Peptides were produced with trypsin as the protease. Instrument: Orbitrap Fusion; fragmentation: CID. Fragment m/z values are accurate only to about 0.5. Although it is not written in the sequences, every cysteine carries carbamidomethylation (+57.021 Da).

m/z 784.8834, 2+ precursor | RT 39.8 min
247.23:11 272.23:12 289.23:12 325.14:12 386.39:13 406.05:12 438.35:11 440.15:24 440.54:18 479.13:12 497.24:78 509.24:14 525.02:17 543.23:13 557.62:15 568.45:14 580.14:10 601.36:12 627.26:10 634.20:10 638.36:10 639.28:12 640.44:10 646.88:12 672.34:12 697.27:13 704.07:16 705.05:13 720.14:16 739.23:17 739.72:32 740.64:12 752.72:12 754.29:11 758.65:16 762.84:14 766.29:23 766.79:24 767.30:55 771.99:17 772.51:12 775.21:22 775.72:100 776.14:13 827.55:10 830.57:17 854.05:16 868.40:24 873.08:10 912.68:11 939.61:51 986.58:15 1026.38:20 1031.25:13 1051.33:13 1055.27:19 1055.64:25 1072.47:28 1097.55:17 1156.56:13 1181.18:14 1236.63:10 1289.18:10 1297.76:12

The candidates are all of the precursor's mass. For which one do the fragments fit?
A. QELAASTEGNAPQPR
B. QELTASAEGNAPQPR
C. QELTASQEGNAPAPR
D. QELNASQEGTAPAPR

Candidate B. Matched b and y fragment ions: 8 for A, 12 for B, 9 for C and 4 for D.

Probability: 99%
Fragment assignments: 272.23 -> y2 | 497.24 -> y4 | 543.23 -> b5 | 568.45 -> y5 | 739.72 -> y7 | 740.64 -> y7 iso1 | 775.72 -> parent-H2O++ | 830.57 -> b8 | 868.40 -> y8 | 939.61 -> y9 | 1026.38 -> y10 | 1072.47 -> b11 | 1097.55 -> y11 | 1297.76 -> b13